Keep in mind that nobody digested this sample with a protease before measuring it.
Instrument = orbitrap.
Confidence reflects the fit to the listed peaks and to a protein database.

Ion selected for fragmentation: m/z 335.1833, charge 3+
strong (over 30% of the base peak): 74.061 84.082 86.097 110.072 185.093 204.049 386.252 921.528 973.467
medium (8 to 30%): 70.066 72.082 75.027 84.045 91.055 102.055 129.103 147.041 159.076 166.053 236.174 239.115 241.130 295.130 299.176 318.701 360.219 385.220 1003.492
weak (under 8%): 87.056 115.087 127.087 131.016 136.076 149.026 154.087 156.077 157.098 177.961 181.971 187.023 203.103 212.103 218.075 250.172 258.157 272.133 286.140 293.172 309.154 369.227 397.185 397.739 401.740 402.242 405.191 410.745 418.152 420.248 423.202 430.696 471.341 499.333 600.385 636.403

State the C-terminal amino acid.
Methionine, written M.

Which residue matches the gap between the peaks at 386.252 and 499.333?
The gap is 113.081, which matches leucine or isoleucine (L/I), residue mass 113.084.

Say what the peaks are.
m/z 86.097: immonium L/I
m/z 74.061: a1+
m/z 110.072: immonium H
m/z 386.252: b3+
m/z 84.082: immonium K-NH3
m/z 166.053: y1+
m/z 318.701: b5++
m/z 102.055: y1-CH4SO+
m/z 241.130: b2-NH3+
m/z 360.219: b6-H2O++
m/z 499.333: b4+
m/z 410.745: b7-H2O++
m/z 636.403: b5+
m/z 203.103: y2-CH4SO+
m/z 369.227: b6++
m/z 250.172: b4++
m/z 258.157: b2+
m/z 471.341: a4+

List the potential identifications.
TRKIHTTM[+15.9949]
Match confidence: firm, 99%

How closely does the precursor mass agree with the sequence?
Taking 335.1833 as the calculated m/z, the error equals 0.0 ppm.

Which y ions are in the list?
y1.